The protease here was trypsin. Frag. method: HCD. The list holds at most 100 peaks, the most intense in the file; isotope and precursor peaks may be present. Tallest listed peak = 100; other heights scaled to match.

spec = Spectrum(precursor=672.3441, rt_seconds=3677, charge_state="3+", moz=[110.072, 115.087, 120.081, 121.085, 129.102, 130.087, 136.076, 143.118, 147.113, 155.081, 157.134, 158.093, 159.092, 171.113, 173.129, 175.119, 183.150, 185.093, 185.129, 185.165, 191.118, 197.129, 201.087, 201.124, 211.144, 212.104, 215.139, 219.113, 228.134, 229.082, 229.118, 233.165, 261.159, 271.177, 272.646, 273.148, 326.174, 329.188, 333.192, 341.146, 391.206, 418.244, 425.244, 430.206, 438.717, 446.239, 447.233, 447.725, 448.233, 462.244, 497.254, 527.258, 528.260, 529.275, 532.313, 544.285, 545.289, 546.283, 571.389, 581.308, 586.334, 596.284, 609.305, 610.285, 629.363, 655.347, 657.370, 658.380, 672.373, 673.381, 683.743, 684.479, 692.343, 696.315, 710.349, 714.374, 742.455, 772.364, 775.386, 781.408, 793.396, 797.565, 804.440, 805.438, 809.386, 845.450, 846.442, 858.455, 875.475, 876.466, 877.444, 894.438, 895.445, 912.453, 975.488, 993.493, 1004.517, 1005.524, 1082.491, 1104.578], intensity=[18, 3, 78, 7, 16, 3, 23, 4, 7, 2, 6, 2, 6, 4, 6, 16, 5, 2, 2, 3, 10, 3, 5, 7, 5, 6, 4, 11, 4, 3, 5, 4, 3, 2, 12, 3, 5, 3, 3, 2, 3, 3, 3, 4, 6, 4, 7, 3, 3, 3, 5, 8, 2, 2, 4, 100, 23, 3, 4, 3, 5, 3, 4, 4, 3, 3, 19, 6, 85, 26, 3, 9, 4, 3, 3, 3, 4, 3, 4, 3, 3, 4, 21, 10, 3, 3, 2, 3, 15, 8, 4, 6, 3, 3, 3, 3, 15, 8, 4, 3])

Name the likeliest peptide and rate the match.
FAGGLYTTTVEAFIPNTGR
Conf.: 99%

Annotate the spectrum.
120.081 -> immonium F, 121.085 -> immonium F+i, 136.076 -> immonium Y, 143.118 -> internal-GL-CO, 158.093 -> y_1-NH3, 171.113 -> internal-GL, 173.129 -> internal-TV-CO, 175.119 -> y_1, 183.150 -> internal-IP-CO, 191.118 -> a_2, 201.087 -> internal-EA, 201.124 -> internal-TV, 211.144 -> internal-IP, 212.104 -> internal-PN, 219.113 -> b_2, 228.134 -> internal-GGL, 229.118 -> internal-VE, 233.165 -> internal-FI-CO, 261.159 -> internal-FI, 272.646 -> y_5^2, 273.148 -> y_5^2+i, 329.188 -> y_6^2, 333.192 -> y_3, 418.244 -> a_5, 430.206 -> y_4-NH3, 446.239 -> b_5, 447.233 -> y_4, 448.233 -> y_4+i, 527.258 -> y_5-NH3, 528.260 -> y_5-NH3+i, 544.285 -> y_5, 545.289 -> y_5+i, 581.308 -> a_6, 609.305 -> b_6, 657.370 -> y_6, 658.380 -> y_6+i, 692.343 -> b_7-H2O, 710.349 -> b_7, 793.396 -> b_8-H2O, 804.440 -> y_7, 805.438 -> y_7+i, 858.455 -> y_8-NH3, 875.475 -> y_8, 894.438 -> b_9-H2O, 895.445 -> b_9-H2O+i, 912.453 -> b_9, 1004.517 -> y_9, 1005.524 -> y_9+i

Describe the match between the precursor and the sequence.
Theory gives m/z 672.3459; the error is then -2.7 ppm.

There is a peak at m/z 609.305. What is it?
The identity of the m/z 609.305 peak is b_6: the first 6 residues (FAGGLY), charge 1+.

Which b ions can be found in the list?
b2, b5, b6, b7 and b9.

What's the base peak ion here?
The peak at m/z 544.285 comes from y_5, that is, the last 5 residues (PNTGR), charge 1+.